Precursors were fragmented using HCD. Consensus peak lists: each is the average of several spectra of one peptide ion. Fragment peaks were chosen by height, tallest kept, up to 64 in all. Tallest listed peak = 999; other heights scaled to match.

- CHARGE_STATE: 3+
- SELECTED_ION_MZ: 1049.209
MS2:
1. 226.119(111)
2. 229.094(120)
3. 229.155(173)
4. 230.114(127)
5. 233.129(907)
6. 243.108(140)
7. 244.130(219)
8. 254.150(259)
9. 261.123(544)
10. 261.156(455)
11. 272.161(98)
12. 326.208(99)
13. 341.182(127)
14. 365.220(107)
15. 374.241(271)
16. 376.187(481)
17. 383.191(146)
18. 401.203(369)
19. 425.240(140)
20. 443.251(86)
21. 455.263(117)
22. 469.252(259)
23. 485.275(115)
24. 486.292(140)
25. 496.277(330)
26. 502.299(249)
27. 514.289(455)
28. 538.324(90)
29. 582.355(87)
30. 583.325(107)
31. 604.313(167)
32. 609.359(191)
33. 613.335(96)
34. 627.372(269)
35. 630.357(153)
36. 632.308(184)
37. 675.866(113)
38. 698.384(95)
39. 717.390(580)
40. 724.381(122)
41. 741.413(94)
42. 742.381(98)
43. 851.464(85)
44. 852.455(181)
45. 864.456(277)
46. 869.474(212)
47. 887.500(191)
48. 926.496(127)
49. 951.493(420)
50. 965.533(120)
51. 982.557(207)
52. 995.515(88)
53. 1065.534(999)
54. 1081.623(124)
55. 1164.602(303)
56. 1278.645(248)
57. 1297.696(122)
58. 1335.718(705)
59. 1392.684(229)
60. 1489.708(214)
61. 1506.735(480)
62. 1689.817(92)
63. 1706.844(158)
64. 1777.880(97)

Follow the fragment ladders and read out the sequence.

With a charge of 3+, the precursor at m/z 1049.209 amounts to 3144.605 Da as a neutral molecule.

The y ladder begins at 19.018 (water plus a proton) and is read from the C-terminus:
y2 261.156: +242.138 = a gap (could be E + L/I, or K + N, in either order)
y3 374.241: +113.085 = L/I
y4 502.299: +128.058 = Q
y5 630.357: +128.058 = Q
y6 717.390: +87.033 = S
y7 864.456: +147.066 = F
y8 951.493: +87.037 = S
y9 1065.534: +114.041 = N
y10 1164.602: +99.068 = V
y11 1278.645: +114.043 = N
y12 1392.684: +114.039 = N
y13 1506.735: +114.051 = N
y15 1706.844: +200.109 = a gap (could be L/I + S, or T + V, in either order)
y16 1777.880: +71.036 = A
Gap from the last y ion to MH+: 1367.73 = a gap of unknown composition

b series from the N-terminal end, starting value H+ (1.007):
b 272.161: +271.154 = a gap of unknown composition
b 401.203: +129.042 = E
b 514.289: +113.086 = L/I
b 627.372: +113.083 = L/I
b 741.413: +114.041 = N
b 869.474: +128.061 = Q
b 982.557: +113.083 = L/I
b 1081.623: +99.066 = V
b 1297.696: +216.073 = a gap (could be D + T, or E + S, in either order)

Joining the ladders at b 1297.696 and y 1777.880: 71.04 = A

Putting the steps together: (271.154 Da)ELLNQLV(216.073 Da)AA(200.109 Da)NNNVNSFSQQL(242.138 Da). This is not a full sequence. Mass does not tell L from I, so L stands for either.

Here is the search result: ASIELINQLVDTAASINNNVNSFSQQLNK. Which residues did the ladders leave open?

ASI weighs 271.153, for the gap of 271.154.
DT weighs 216.075, for the gap of 216.073.
SI weighs 200.116, for the gap of 200.109.
NK weighs 242.138, for the gap of 242.138.
Total: 3144.605 Da calculated, 3144.605 Da from the precursor.

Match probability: 99%
Assignments:
229.094  NN internal
230.114  AAS internal
243.108  NQ internal
244.130  y2-NH3
254.150  b3-H2O
261.156  y2
272.161  b3
374.241  y3
383.191  b4-H2O
401.203  b4
443.251  SIEL internal
455.263  NQLV internal
485.275  y4-NH3
486.292  a5
496.277  b5-H2O
502.299  y4
514.289  b5
609.359  b6-H2O
613.335  y5-NH3
627.372  b6
630.357  y5
717.390  y6
724.381  b7-NH3
741.413  b7
851.464  b8-H2O
852.455  b8-NH3
864.456  y7
869.474  b8
951.493  y8
965.533  b9-NH3
982.557  b9
1065.534  y9
1081.623  b10
1164.602  y10
1278.645  y11
1297.696  b12
1392.684  y12
1489.708  y13-NH3
1506.735  y13
1689.817  y15-NH3
1706.844  y15
1777.880  y16